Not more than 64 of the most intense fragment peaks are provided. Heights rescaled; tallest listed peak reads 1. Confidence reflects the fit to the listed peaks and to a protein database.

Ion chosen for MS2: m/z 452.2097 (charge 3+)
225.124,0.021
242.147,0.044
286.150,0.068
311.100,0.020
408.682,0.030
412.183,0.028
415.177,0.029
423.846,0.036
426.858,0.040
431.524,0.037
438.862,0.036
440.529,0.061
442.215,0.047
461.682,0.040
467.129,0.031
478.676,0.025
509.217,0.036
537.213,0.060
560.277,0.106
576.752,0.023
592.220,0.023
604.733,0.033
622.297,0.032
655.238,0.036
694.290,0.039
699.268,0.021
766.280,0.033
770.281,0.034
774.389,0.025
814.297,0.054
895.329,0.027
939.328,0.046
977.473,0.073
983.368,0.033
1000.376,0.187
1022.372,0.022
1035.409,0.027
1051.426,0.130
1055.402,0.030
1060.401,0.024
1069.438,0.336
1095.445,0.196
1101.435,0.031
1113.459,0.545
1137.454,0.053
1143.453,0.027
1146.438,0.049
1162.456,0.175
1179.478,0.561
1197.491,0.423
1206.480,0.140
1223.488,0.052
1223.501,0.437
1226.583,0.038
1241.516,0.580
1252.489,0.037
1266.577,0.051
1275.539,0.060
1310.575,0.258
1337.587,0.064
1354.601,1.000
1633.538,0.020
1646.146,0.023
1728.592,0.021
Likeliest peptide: LQIWDTAGQER plus a potassium ion in place of a proton (+37.956 Da), site not determined
Match probability: 0.85
Alternative assignments: another sequence or form - 0.15
Peak labels:
| m/z | ion |
|---|---|
| 242.147 | b2 |
| 286.150 | y2-H2O |
| 560.277 | y5 |
| 694.290 | b5 |
| 814.297 | y7 |
| 1000.376 | y8 |
| 1095.445 | y9-H2O |
| 1113.459 | y9 |
| 1223.501 | y10-H2O |
| 1241.516 | y10 |
| 1354.601 | prec |

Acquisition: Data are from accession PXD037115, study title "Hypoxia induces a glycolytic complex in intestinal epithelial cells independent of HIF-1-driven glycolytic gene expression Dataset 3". Material from Homo sapiens was analysed. Proteins were subjected to digestion with trypsin. Spectra from Q Exactive. Multiply charged fragments may be listed at their singly charged m/z, since the data were charge-deconvoluted.